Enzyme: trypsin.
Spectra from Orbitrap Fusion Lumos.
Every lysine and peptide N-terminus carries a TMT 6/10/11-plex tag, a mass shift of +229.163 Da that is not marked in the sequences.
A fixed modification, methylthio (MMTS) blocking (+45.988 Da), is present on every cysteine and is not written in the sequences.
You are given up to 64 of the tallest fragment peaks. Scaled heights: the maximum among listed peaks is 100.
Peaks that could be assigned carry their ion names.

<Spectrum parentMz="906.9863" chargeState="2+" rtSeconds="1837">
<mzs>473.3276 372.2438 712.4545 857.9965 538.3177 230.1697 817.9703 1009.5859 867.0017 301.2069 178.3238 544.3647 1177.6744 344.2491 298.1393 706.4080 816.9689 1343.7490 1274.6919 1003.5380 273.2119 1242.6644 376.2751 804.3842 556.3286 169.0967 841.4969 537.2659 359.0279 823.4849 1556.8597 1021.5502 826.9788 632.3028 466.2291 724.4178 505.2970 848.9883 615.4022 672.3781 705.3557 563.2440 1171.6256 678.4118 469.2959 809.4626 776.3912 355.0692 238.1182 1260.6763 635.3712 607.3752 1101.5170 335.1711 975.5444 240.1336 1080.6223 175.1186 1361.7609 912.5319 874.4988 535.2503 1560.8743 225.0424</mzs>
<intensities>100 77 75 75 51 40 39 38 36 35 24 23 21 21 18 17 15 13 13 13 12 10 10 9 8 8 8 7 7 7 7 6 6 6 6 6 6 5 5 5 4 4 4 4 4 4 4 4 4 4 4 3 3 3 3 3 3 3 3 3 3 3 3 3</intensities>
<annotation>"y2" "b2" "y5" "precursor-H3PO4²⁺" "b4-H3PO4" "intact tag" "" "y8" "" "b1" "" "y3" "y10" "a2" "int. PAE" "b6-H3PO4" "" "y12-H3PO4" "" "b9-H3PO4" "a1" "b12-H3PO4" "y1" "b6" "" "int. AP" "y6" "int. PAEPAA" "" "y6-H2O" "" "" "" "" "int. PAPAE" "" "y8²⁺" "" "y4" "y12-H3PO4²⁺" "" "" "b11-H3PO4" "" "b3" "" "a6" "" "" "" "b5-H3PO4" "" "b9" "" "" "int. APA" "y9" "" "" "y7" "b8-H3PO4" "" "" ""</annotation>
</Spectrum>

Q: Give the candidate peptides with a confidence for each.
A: AAPS[Phospho]PAPAEPAAPK
Conf.: very strong, 99%

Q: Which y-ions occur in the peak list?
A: y1, y2, y3, y4, y5, y6, y7, y8, y9 and y10.

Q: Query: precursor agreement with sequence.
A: With a calculated m/z of 906.9867, the error comes to -0.4 ppm.